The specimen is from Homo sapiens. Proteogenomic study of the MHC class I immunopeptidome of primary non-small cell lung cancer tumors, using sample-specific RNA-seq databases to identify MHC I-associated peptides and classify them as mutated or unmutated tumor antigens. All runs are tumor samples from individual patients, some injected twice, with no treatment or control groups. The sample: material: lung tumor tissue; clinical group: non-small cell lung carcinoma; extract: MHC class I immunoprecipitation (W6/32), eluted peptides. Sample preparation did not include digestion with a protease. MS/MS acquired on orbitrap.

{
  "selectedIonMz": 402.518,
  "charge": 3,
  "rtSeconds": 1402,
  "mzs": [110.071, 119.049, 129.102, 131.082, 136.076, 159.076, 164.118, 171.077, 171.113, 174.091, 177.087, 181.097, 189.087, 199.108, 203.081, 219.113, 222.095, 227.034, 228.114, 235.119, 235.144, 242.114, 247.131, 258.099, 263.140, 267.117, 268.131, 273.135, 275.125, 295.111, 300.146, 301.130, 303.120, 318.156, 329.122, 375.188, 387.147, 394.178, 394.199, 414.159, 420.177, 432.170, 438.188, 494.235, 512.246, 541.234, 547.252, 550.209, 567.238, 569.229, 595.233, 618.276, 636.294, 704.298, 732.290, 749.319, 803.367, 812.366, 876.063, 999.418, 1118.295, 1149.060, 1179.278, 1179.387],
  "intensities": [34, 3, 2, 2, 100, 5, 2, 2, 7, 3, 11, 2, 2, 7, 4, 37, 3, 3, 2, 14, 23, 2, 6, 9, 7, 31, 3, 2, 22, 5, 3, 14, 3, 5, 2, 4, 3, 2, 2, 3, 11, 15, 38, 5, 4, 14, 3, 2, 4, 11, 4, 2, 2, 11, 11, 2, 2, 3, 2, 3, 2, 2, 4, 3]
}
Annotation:
110.071 → immonium H
136.076 → immonium Y
159.076 → y_2-H2O
177.087 → y_2
235.144 → a_2
263.140 → b_2
375.188 → y_4
394.178 → b_3
432.170 → internal MYH
438.188 → internal YHH
494.235 → y_5-H2O
512.246 → y_5
569.229 → internal MYHH
595.233 → internal YMYH
812.366 → y_7
Proposed sequence: VYMYHHPTSA
Assignment confidence: very strong, 99%
Other possibilities: n/a
Molecular formula: C55H76N14O15S
Theoretical neutral mass: 1204.5335 Da
Matched intensity: 48%
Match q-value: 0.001
Source protein: Plexin domain-containing protein 2 (PLXDC2, Q6UX71)
Location: 475-484
Protein's organism: Homo sapiens
Measured neutral mass: 1204.532 Da